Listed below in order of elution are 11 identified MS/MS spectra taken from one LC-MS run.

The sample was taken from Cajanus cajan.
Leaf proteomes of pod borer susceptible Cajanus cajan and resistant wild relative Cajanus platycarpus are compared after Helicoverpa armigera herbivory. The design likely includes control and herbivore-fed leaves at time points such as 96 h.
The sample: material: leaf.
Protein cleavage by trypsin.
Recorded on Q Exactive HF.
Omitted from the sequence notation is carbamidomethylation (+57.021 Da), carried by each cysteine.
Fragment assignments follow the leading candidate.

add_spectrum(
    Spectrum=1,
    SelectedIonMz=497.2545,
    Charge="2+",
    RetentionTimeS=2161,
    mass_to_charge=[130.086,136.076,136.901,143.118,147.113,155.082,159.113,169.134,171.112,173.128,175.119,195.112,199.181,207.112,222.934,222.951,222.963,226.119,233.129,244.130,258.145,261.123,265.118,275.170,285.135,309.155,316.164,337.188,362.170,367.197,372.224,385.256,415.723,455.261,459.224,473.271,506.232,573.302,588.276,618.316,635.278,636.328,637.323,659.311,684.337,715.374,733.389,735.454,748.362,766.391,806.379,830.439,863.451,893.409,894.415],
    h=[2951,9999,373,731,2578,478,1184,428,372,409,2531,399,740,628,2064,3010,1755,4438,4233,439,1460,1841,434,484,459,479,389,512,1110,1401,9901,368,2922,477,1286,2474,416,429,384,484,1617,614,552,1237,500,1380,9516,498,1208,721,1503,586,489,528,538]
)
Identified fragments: y1-NH3 at 130.086 | Y immonium at 136.076 | y1 at 147.113 | internal-PP at 195.112 | internal-PQ at 226.119 | a2 at 233.129 | y2-NH3 at 258.145 | b2 at 261.123 | internal-YT at 265.118 | y2 at 275.170 | internal-PYT at 362.170 | y6++ at 367.197 | y3 at 372.224 | y7++ at 415.723 | y4-H2O at 455.261 | internal-PPYT at 459.224 | y4 at 473.271 | y5 at 636.328 | internal-PPYTPQ at 684.337 | y6-H2O at 715.374 | y6 at 733.389 | y7 at 830.439
Proposed peptides:
#1 YPPYTPQK 0.99
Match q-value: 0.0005 | Residues whose order the peaks leave open: none

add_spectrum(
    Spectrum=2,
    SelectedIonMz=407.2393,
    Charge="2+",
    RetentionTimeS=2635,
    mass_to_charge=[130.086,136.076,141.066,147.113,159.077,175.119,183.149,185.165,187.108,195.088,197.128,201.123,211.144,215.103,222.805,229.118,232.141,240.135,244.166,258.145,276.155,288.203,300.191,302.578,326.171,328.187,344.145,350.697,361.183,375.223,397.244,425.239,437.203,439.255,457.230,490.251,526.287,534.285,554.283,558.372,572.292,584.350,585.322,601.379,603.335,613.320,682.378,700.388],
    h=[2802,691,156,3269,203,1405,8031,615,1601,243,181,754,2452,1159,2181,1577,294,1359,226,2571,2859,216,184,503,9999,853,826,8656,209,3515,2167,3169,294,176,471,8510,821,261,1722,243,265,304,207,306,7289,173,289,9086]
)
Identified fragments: y1-NH3 at 130.086 | y1 at 147.113 | a2 at 183.149 | internal-DV-CO at 187.108 | internal-ID-CO at 201.123 | b2 at 211.144 | internal-DV at 215.103 | internal-ID at 229.118 | y2-H2O at 258.145 | y2 at 276.155 | internal-PID at 326.171 | internal-IDV at 328.187 | internal-DVE at 344.145 | y6++ at 350.697 | y3 at 375.223 | internal-PIDV at 425.239 | b4 at 439.255 | internal-IDVE at 457.230 | y4 at 490.251 | internal-PIDVE at 554.283 | y5-H2O at 585.322 | y5 at 603.335 | y6-H2O at 682.378 | y6 at 700.388
Proposed peptides:
#1 IPIDVEK 0.99
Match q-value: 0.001 | Residues whose order the peaks leave open: none

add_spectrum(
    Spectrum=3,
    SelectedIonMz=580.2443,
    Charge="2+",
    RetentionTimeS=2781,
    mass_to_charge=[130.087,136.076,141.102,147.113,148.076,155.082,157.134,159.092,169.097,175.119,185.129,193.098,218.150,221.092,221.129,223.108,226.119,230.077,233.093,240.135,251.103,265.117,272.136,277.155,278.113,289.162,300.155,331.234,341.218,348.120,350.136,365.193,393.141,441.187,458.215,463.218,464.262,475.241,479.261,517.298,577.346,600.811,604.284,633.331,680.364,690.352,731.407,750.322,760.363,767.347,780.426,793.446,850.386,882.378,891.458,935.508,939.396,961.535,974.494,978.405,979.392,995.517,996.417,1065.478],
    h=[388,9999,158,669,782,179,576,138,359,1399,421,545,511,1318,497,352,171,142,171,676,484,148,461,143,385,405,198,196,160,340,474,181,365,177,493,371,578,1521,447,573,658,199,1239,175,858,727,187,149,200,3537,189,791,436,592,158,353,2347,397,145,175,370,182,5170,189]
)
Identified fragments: Y immonium at 136.076 | W immonium at 159.092 | y1 at 175.119 | a2 at 193.098 | b2 at 221.092 | internal-GGD at 230.077 | y2-NH3 at 272.136 | b3 at 278.113 | y2 at 289.162 | b4 at 393.141 | y3-NH3 at 458.215 | y3 at 475.241 | y4 at 604.284 | y5-NH3 at 750.322 | y5 at 767.347 | y6 at 882.378 | y7 at 939.396 | y8-H2O at 978.405 | y8-NH3 at 979.392 | y8 at 996.417
Proposed peptides:
#1 YGGDYEWNR 0.99
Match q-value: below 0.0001 | Residues whose order the peaks leave open: none
Probably mixed in: HGVAVIPGSACGSSGNLR, charge 3, m/z 580.29; its peaks: b4 at 365.193 | b5 at 464.262 | b6 at 577.346 | y6 at 633.331 | y7 at 690.352 | y8 at 850.386 | y11 at 1065.478

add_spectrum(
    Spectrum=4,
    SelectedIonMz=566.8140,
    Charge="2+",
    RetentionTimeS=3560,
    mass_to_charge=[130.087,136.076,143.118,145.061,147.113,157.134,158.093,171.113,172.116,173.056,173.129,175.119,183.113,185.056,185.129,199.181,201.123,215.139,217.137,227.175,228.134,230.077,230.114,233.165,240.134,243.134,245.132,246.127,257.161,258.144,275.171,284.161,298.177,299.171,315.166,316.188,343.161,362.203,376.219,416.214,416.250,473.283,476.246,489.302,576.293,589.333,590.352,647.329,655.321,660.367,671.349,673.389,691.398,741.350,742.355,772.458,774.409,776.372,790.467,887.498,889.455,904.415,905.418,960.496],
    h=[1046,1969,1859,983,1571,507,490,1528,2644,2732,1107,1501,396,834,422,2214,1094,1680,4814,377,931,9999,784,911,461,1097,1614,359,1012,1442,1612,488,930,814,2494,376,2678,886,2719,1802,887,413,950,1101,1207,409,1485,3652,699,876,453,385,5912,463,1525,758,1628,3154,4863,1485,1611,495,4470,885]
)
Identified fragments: y1-NH3 at 130.087 | a2 at 145.061 | y1 at 147.113 | b2 at 173.056 | internal-GGL at 228.134 | b3 at 230.077 | y2-H2O at 257.161 | y2-NH3 at 258.144 | y2 at 275.171 | internal-TTL-H2O at 298.177 | a4 at 315.166 | internal-TTL at 316.188 | b4 at 343.161 | y3 at 376.219 | y4 at 489.302 | y5 at 590.352 | y6-H2O at 673.389 | y6 at 691.398 | y7-H2O at 772.458 | y7 at 790.467
Proposed peptides:
#1 DGGLVTTLTQK 0.99
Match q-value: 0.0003 | Residues whose order the peaks leave open: D1-G2

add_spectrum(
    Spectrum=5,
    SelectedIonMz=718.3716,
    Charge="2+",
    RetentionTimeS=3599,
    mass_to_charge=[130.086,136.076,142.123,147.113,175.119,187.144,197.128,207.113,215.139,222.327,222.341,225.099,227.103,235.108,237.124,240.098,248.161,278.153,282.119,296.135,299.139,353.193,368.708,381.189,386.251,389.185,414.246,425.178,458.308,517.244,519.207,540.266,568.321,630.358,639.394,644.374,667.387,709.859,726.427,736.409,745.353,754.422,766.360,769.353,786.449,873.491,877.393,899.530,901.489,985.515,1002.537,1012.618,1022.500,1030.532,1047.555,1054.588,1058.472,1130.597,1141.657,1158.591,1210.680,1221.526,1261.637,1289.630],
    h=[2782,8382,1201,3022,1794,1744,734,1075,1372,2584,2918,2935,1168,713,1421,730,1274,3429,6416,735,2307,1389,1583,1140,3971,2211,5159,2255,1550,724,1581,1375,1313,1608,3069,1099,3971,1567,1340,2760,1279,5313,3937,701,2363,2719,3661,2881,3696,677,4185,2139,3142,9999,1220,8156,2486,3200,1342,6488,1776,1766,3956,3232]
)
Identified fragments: y1-NH3 at 130.086 | y1 at 147.113 | y2 at 278.153 | b8-H2O++ at 368.708 | a4 at 386.251 | y3-NH3 at 389.185 | b4 at 414.246 | y4-H2O at 517.244 | b6 at 568.321 | a7 at 639.394 | b7 at 667.387 | precursor-NH3++ at 709.859 | a8 at 726.427 | b8-H2O at 736.409 | b8 at 754.422 | y6 at 769.353 | a9 at 873.491 | b9 at 901.489 | a10 at 1002.537 | y9 at 1022.500 | b10 at 1030.532 | a11 at 1130.597 | b11 at 1158.591 | a12 at 1261.637 | b12 at 1289.630
Proposed peptides:
#1 RGSIPGVSFEQMK 0.99
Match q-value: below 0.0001 | Residues whose order the peaks leave open: R1-I4, P5-G6

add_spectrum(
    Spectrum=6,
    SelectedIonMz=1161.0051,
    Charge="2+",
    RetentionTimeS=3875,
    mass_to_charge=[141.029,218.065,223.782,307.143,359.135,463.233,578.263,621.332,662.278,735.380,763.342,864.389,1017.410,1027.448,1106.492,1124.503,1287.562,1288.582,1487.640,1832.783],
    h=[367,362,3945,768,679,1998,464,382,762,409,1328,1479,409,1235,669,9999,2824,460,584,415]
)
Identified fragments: y2 at 307.143 | b4-NH3 at 359.135 | y4 at 463.233 | y5 at 578.263 | internal-PYTGQD at 662.278 | y7 at 763.342 | y8 at 864.389 | b10-NH3 at 1017.410 | y9 at 1027.448 | y10-H2O at 1106.492 | y10 at 1124.503 | y11 at 1287.562 | y13 at 1487.640 | y16 at 1832.783
Proposed peptides:
#1 FNGGIDTEEAYPYTGQDGVCK 0.99
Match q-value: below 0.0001 | Residues whose order the peaks leave open: F1-I5, D6-E8, E9-A10, G15-Q16, G18-V19, C20-K21

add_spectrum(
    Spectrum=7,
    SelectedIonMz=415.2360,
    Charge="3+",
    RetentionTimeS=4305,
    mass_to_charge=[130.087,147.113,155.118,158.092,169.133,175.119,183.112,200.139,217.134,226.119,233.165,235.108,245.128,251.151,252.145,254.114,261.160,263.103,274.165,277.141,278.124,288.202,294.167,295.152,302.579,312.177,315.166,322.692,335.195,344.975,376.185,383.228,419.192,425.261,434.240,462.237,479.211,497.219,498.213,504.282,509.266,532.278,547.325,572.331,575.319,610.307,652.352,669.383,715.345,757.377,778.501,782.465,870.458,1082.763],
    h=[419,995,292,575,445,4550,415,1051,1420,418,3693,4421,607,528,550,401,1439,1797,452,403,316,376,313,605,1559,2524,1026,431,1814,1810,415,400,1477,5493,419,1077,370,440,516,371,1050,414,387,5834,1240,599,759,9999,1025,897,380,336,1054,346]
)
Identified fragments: y1-NH3 at 158.092 | y1 at 175.119 | b2-NH3 at 183.112 | b2 at 200.139 | internal-PF-CO at 217.134 | internal-FL-CO at 233.165 | internal-DF-CO at 235.108 | internal-PF at 245.128 | internal-LH at 251.151 | internal-FL at 261.160 | internal-DF at 263.103 | y2-H2O at 294.167 | y2-NH3 at 295.152 | y2 at 312.177 | b3 at 315.166 | y5++ at 335.195 | internal-DFL at 376.185 | y6-NH3++ at 383.228 | y3 at 425.261 | a4 at 434.240 | b4 at 462.237 | internal-KDFL at 504.282 | a5 at 547.325 | y4 at 572.331 | b5 at 575.319 | y5-NH3 at 652.352 | y5 at 669.383 | y6 at 782.465
Proposed peptides:
#1 AKDFLPFLHR 0.99
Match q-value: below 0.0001 | Residues whose order the peaks leave open: A1-K2

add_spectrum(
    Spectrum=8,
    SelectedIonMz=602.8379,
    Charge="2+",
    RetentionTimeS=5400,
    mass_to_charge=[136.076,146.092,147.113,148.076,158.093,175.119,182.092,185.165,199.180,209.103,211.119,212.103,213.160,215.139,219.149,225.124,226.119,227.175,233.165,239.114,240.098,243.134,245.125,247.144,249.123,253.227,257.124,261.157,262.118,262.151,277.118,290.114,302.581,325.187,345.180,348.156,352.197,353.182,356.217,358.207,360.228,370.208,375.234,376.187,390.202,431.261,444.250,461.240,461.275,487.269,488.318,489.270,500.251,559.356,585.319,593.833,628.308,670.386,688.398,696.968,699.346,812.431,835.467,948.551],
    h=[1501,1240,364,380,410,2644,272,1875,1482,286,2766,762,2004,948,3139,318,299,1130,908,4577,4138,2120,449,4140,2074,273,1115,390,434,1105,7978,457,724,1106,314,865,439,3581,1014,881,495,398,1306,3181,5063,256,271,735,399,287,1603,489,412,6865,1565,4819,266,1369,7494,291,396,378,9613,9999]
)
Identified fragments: y1-NH3 at 158.093 | y1 at 175.119 | internal-LL-CO at 199.180 | internal-LL at 227.175 | internal-LF-CO at 233.165 | b2-H2O at 239.114 | b2-NH3 at 240.098 | y2-NH3 at 245.125 | internal-FE-CO at 249.123 | b2 at 257.124 | internal-LF at 261.157 | y2 at 262.151 | internal-FE at 277.118 | internal-FEA at 348.156 | b3-H2O at 352.197 | b3-NH3 at 353.182 | y3-NH3 at 358.207 | b3 at 370.208 | y3 at 375.234 | internal-LFE at 390.202 | internal-LFEA at 461.240 | y4 at 488.318 | b4-NH3 at 500.251 | y5 at 559.356 | precursor-H2O++ at 593.833 | b5-H2O at 628.308 | y6-H2O at 670.386 | y6 at 688.398 | b6-H2O at 699.346 | b7-H2O at 812.431 | y7 at 835.467 | y8 at 948.551
Proposed peptides:
#1 QQLFEALLSR 0.99
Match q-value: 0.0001 | Residues whose order the peaks leave open: none

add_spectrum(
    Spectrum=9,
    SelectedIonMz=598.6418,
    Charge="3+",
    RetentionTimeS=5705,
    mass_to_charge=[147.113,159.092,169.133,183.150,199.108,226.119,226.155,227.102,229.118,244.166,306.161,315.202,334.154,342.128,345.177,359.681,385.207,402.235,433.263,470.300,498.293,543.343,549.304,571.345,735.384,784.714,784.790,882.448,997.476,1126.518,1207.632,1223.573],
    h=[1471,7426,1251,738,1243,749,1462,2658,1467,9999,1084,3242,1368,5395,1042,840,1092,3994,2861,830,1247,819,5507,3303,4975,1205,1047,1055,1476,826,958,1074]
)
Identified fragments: y1 at 147.113 | W immonium at 159.092 | internal-PE-CO at 199.108 | y2-H2O at 226.155 | internal-PE at 227.102 | internal-DL at 229.118 | y2 at 244.166 | internal-FW-CO at 306.161 | y3 at 315.202 | internal-FW at 334.154 | internal-PED at 342.128 | b3 at 345.177 | y6-NH3++ at 359.681 | y4-NH3 at 385.207 | y4 at 402.235 | internal-KDLL at 470.300 | y5 at 549.304 | b5 at 571.345 | y6 at 735.384 | y7 at 882.448 | y8 at 997.476 | y9 at 1126.518 | y10 at 1223.573
Proposed peptides:
#1 TKDLLPEDFWFSAPK 0.99
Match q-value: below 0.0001 | Residues whose order the peaks leave open: T1-D3

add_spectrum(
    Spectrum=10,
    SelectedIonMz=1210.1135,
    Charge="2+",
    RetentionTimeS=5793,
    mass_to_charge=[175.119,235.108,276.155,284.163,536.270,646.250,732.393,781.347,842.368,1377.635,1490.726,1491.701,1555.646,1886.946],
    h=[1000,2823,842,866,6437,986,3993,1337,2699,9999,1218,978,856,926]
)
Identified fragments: b2 at 235.108 | y2 at 276.155 | internal-PVS at 284.163 | y4 at 536.270 | y6 at 732.393 | y13 at 1377.635 | y14 at 1490.726 | y18 at 1886.946
Proposed peptides:
#1 YAIQGPVSLLPGSMSGEPVPYEK 0.90
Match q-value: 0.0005 | Residues whose order the peaks leave open: Y1-A2, I3-G5, P6-L9, P11-E17, P18-V19, P20-Y21, E22-K23

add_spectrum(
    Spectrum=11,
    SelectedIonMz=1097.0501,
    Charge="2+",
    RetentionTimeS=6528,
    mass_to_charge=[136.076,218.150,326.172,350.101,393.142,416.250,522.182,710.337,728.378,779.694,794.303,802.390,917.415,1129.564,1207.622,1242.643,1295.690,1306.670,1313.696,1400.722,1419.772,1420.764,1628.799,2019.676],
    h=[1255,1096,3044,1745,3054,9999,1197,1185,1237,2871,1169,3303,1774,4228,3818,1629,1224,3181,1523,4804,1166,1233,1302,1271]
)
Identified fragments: Y immonium at 136.076 | y2 at 218.150 | internal-PLD at 326.172 | b3 at 350.101 | y4 at 416.250 | b7-CH4SO at 710.337 | y11 at 1207.622 | y12 at 1306.670 | y13 at 1419.772 | y13 isotope at 1420.764
Proposed peptides:
#1 SDM(ox)PLDVLVCNAAVYLPTAK 0.90
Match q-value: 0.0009 | Residues whose order the peaks leave open: S1-M3, P4-V7, C10-L16, P17-T18, A19-K20